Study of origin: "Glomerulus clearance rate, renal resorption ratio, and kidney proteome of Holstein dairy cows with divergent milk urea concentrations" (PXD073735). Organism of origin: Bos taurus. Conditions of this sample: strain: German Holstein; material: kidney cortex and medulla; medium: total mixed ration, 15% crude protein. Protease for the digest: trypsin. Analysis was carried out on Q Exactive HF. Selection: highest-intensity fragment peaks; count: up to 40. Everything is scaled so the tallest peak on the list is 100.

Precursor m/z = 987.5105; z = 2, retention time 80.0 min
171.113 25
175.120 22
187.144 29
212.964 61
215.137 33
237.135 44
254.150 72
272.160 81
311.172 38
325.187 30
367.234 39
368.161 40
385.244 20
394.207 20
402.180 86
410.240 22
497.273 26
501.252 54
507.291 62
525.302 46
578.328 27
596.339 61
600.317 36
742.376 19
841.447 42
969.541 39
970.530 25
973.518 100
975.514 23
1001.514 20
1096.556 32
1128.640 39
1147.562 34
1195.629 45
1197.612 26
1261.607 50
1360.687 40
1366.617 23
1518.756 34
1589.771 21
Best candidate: AVTIASAVNC[+71.0371]PLYVVHVM[+15.9949]
Reliability: 0.65
Not ruled out: AVTIASAVNC[+71.0371]PLYVVH[+15.9949]VM (0.35)
Too few site-determining ions to place the modification firmly.
Source protein: Dihydropyrimidinase (DPYS, E1BFN6); Protein positions: 270-287; Protein's organism: Bos taurus; Precursor neutral mass: 1973.006 Da
Assignments (top candidate): {"y8": 973.52, "y3": 402.18, "b3": 272.16, "b3-H2O": 254.15, "b7-H2O": 596.34, "y4": 501.25, "y10": 1261.61, "b6-H2O": 525.30, "internal-VH": 237.14, "y11": 1360.69, "b4-H2O": 367.23, "y5": 600.32, "y13": 1518.76, "y9": 1147.56, "internal-TI": 215.14, "internal-TI-CO": 187.14, "y10-CH4SO": 1197.61, "b2": 171.11, "y14": 1589.77, "b10": 1001.51, "b4": 385.24}